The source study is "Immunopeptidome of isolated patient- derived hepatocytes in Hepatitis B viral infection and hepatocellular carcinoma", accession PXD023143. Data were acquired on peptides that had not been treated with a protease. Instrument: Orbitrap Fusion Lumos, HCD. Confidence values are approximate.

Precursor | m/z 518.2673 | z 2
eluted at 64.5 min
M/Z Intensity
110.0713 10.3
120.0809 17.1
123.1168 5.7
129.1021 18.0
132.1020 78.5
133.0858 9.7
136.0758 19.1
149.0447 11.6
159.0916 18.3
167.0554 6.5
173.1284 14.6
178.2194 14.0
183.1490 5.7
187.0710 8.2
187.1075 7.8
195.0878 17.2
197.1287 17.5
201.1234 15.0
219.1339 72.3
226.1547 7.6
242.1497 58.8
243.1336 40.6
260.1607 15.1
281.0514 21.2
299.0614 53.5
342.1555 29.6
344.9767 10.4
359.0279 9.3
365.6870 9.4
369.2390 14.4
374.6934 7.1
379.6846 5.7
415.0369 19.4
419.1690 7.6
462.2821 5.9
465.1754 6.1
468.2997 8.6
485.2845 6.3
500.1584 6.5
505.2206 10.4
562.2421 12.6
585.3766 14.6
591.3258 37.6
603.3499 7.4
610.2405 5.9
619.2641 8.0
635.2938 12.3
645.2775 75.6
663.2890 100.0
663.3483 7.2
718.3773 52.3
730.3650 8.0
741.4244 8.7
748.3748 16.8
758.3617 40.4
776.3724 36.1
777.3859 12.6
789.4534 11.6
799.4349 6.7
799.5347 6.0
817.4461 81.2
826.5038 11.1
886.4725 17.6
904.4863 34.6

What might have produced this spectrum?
{"GHFYGTIQI": "99%"}

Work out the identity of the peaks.
110.0713 imm(H); 120.0809 imm(F); 132.1020 y1; 136.0758 imm(Y); 195.0878 b2; 242.1497 y2-H2O; 243.1336 y2-NH3; 260.1607 y2; 342.1555 b3; 379.6846 b7-H2O 2+; 505.2206 b4; 562.2421 b5; 635.2938 a6; 645.2775 b6-H2O; 663.2890 b6; 748.3748 a7; 758.3617 b7-H2O; 776.3724 b7

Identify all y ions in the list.
y1 and y2.

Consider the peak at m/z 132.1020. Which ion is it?
That's y1 at m/z 132.1020, in other words the last residue (I), charge 1+.

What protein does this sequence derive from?
Cell cycle progression protein 1 (CCPG1, Q9ULG6), residues 232 to 240.